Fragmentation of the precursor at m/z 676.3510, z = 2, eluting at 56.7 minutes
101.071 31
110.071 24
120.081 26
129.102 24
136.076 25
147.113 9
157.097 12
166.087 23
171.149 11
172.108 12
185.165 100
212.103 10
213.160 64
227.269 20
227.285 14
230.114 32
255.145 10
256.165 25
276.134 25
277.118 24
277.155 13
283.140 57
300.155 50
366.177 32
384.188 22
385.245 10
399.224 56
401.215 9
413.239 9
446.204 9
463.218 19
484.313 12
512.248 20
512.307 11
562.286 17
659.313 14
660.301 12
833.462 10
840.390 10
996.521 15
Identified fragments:
166.087 y1
840.390 y7
213.160 b2
399.224 b4
512.307 b5
276.134 y2-H2O
277.118 y2-NH3
659.313 y6-H2O
660.301 y6-NH3
185.165 a2
484.313 a5
283.140 internal PGQ
300.155 internal IAD
384.188 internal PGQT
413.239 internal IADI
446.204 internal YPGQ
463.218 internal ADIY
512.248 internal PGQTQ
101.071 imm. Q
120.081 imm. F
136.076 imm. Y
Proposed sequence: VIADIYPGQTQF (prob. 0.75)
Precursor neutral mass: 1350.687 Da

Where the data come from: Enzymatic digestion was performed using trypsin. Ion dissociation was performed by HCD.